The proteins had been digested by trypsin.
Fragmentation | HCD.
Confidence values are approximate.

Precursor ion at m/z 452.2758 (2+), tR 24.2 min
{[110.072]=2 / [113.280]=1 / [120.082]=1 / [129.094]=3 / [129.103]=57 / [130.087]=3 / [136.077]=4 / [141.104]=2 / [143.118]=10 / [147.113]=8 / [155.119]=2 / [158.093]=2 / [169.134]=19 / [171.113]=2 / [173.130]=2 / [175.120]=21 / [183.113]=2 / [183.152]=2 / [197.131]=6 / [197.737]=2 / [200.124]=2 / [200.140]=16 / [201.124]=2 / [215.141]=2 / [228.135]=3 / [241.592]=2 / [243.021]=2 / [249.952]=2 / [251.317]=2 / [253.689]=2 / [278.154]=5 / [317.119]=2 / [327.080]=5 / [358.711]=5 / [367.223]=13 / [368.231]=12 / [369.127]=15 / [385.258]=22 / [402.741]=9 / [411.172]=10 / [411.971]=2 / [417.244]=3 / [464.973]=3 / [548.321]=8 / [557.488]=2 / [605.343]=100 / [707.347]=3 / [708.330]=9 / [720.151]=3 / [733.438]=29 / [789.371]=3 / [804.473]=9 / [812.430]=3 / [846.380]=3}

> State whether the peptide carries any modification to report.
Negative.

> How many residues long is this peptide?
A total of 8 residues.

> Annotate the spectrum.
175.120 y1; 385.258 y3; 548.321 y4; 605.343 y5; 733.438 y6; 367.223 y6 2+; 804.473 y7; 402.741 y7 2+; 171.113 b2; 158.093 y1-NH3; 368.231 y3-NH3; 358.711 y6-NH3 2+; 143.118 a2; 200.140 internal AK; 136.077 imm(Y)

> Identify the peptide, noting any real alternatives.
1. VAKGYPLR | 99%